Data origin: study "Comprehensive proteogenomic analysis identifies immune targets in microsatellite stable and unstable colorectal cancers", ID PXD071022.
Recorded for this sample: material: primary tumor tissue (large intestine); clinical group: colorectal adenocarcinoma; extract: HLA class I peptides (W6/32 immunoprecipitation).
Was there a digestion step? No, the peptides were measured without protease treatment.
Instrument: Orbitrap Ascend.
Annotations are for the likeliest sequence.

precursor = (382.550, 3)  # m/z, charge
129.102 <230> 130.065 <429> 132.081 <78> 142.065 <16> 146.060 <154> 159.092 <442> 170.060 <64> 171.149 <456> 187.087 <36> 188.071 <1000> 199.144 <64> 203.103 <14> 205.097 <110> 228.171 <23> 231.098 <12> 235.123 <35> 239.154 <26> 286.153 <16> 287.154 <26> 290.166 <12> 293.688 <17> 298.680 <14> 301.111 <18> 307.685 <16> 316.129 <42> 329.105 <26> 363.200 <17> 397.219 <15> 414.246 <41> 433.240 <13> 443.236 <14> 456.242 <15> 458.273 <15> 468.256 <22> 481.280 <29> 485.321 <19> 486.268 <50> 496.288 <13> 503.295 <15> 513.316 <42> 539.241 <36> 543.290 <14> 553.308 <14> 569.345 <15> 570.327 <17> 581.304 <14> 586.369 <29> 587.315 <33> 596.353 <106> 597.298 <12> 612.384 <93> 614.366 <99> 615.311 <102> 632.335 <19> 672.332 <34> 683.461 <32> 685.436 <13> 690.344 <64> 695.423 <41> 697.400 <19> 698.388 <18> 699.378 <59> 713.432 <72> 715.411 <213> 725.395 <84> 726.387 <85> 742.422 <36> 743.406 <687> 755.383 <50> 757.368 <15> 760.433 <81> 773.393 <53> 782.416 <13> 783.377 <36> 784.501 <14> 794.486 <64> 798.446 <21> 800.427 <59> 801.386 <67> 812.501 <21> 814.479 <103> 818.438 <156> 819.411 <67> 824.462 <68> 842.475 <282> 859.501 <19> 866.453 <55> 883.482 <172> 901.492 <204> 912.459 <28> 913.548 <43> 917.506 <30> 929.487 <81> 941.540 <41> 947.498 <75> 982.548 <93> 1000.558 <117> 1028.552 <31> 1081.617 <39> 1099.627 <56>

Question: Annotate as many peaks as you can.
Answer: 205.097 (y1+); 819.411 (y6+); 947.498 (y7+); 199.144 (b2+); 612.384 (b5+); 812.501 (b7+); 941.540 (b8+); 187.087 (y1-H2O+); 316.129 (y2-H2O+); 801.386 (y6-H2O+); 929.487 (y7-H2O+); 1028.552 (y8-H2O+); 794.486 (b7-H2O+); 171.149 (a2+); 784.501 (a7+); 913.548 (a8+); 414.246 (KER internal); 486.268 (ERVT internal); 513.316 (VKER internal); 159.092 (Imm-W)

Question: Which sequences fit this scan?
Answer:
1. VVKERVTEW	0.99